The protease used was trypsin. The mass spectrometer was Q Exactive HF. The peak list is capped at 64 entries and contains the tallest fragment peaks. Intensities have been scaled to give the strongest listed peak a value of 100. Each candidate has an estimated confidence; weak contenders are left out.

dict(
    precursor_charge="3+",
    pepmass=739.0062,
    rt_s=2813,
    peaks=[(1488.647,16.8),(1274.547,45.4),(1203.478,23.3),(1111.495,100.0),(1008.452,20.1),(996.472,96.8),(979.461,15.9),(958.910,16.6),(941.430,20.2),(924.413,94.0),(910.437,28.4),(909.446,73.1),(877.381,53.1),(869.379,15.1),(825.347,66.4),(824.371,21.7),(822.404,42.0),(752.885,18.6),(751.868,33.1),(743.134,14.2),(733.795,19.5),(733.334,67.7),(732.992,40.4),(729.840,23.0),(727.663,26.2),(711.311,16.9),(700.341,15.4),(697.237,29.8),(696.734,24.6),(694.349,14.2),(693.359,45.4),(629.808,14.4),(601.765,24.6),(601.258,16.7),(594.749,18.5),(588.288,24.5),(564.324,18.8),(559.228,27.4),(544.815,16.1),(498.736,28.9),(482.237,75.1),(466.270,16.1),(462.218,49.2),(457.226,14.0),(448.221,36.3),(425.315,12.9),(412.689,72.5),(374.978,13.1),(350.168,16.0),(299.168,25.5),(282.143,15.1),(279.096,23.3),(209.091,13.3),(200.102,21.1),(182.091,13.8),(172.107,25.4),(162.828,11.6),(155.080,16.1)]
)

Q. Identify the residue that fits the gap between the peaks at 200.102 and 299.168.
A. The two peaks differ by 99.066; this matches valine (V), residue mass 99.068.

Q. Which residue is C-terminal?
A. The residue is lysine (K).

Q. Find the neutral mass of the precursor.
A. With 1.00728 as the proton mass, (m/z − 1.00728) × 3 = 2213.997 Da.

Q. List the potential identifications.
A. {"QAVYHENVYDSSEENFRK": 0.99}

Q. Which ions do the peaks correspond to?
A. 1111.50 -> y9, 996.47 -> y8, 924.41 -> b8-NH3, 909.45 -> y7, 412.69 -> b7-H2O(2+), 733.33 -> precursor-NH3(3+), 825.35 -> b7-NH3, 877.38 -> y14(2+), 462.22 -> b8-H2O(2+), 1274.55 -> y10, 693.36 -> y5, 822.40 -> y6, 732.99 -> precursor-H2O(3+), 498.74 -> y8(2+), 299.17 -> b3, 172.11 -> a2, 601.77 -> b10-NH3(2+), 279.10 -> internal YD, 824.37 -> b7-H2O, 200.10 -> b2, 941.43 -> b8, 1008.45 -> y16(2+), 564.32 -> y4, 711.31 -> b6-NH3, 601.26 -> b10-H2O(2+), 958.91 -> y15(2+), 979.46 -> y8-NH3, 282.14 -> b3-NH3, 182.09 -> b2-H2O